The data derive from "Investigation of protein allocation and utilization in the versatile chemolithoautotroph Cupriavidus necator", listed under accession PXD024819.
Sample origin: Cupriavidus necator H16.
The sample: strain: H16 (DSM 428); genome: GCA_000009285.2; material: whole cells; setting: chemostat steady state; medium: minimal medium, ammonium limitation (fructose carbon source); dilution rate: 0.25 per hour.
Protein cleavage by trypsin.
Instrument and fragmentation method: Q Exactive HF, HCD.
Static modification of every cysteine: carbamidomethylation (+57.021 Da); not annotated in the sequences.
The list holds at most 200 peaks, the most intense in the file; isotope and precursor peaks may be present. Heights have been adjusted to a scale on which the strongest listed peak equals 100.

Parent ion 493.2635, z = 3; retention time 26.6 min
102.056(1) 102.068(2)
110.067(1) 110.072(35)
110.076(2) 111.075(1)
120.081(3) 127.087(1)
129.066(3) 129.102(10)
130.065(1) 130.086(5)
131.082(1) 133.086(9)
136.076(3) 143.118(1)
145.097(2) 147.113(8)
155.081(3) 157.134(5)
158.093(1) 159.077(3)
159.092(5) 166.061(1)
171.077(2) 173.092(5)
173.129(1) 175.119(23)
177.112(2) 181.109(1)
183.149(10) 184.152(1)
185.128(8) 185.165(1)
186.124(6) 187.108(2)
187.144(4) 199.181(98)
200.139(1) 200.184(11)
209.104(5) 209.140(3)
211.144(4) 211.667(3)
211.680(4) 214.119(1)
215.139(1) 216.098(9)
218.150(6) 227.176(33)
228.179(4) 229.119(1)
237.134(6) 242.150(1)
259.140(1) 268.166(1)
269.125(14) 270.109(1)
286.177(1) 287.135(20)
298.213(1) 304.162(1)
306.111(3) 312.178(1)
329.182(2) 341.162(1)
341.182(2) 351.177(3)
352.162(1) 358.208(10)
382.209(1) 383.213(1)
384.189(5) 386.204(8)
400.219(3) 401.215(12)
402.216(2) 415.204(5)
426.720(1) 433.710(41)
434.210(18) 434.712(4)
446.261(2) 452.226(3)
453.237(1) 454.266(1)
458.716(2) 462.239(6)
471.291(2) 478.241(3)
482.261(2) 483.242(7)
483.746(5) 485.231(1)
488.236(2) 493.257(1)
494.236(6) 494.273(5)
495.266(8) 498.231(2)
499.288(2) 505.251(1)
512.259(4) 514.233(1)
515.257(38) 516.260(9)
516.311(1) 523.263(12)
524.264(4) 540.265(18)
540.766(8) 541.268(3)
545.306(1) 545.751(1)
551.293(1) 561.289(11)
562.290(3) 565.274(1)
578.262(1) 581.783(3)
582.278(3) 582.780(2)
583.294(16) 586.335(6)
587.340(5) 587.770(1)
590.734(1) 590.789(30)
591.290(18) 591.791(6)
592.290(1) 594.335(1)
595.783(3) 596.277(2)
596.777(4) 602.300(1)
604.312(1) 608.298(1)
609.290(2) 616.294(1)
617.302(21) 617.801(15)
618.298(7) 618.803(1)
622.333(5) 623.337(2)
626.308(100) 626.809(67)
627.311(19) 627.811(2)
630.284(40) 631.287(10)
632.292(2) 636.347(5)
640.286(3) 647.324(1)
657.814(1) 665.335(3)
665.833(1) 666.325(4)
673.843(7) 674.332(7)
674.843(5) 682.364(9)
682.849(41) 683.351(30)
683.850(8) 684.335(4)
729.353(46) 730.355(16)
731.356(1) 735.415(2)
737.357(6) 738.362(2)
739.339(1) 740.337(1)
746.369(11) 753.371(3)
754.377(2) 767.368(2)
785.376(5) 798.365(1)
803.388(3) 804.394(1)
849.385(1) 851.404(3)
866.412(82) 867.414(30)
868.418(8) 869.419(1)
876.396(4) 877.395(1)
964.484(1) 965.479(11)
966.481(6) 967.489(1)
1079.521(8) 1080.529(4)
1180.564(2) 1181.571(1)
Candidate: ILATNVHVDNPER
Reliability: almost certain
Alternatives: none
Modified residues: none
Molecular formula: C63H104N20O21
Matched intensity: 75%
Cleavages seen: 12 of 12
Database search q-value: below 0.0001
Observed mass: 1476.769 Da
Residues the ladder does not order: none
Assignments:
* 102.056 = imm E
* 110.072 = imm H
* 111.075 = imm H isotope
* 145.097 = int. AT-CO
* 155.081 = int. AT-H2O
* 157.134 = int. LA-CO
* 158.093 = y1-NH3
* 173.092 = int. AT
* 175.119 = y1
* 185.128 = int. LA
* 186.124 = int. NV-CO
* 199.181 = a2
* 200.184 = a2 isotope
* 209.140 = int. VH-CO
* 214.119 = int. NV
* 216.098 = int. TN
* 227.176 = b2
* 228.179 = b2 isotope
* 237.134 = int. VH
* 268.166 = int. LAT-H2O
* 286.177 = int. LAT
* 287.135 = y2-NH3
* 298.213 = b3
* 304.162 = y2
* 351.177 = int. NVH
* 352.162 = int. HVD
* 384.189 = y3-NH3
* 386.204 = int. ATNV
* 400.219 = int. LATN
* 401.215 = y3
* 402.216 = y3 isotope
* 433.710 = y7²⁺
* 434.210 = y7²⁺ isotope
* 434.712 = y7²⁺ 2nd isotope
* 452.226 = int. TNVH
* 482.261 = b9²⁺
* 483.242 = y8²⁺
* 483.746 = y8²⁺ isotope
* 498.231 = y4-NH3
* 515.257 = y4
* 516.260 = y4 isotope
* 540.265 = y9²⁺
* 540.766 = y9²⁺ isotope
* 541.268 = y9²⁺ 2nd isotope
* 581.783 = y10-H2O²⁺
* 582.278 = y10-NH3²⁺
* 582.780 = y10-NH3²⁺ isotope
* 590.789 = y10²⁺
* 591.290 = y10²⁺ isotope
* 591.791 = y10²⁺ 2nd isotope
* 592.290 = y10²⁺ 3rd isotope
* 617.302 = y11-H2O²⁺
* 617.801 = y11-H2O²⁺ isotope
* 618.298 = y11-H2O²⁺ 2nd isotope
* 618.803 = y11-H2O²⁺ 3rd isotope
* 626.308 = y11²⁺
* 626.809 = y11²⁺ isotope
* 627.311 = y11²⁺ 2nd isotope
* 627.811 = y11²⁺ 3rd isotope
* 630.284 = y5
* 631.287 = y5 isotope
* 632.292 = y5 2nd isotope
* 673.843 = y12-H2O²⁺
* 674.332 = y12-NH3²⁺
* 682.849 = y12²⁺
* 683.351 = y12²⁺ isotope
* 683.850 = y12²⁺ 2nd isotope
* 729.353 = y6
* 730.355 = y6 isotope
* 731.356 = y6 2nd isotope
* 849.385 = y7-NH3
* 866.412 = y7
* 867.414 = y7 isotope
* 868.418 = y7 2nd isotope
* 869.419 = y7 3rd isotope
* 965.479 = y8
* 966.481 = y8 isotope
* 967.489 = y8 2nd isotope
* 1079.521 = y9
* 1080.529 = y9 isotope
* 1180.564 = y10
* 1181.571 = y10 isotope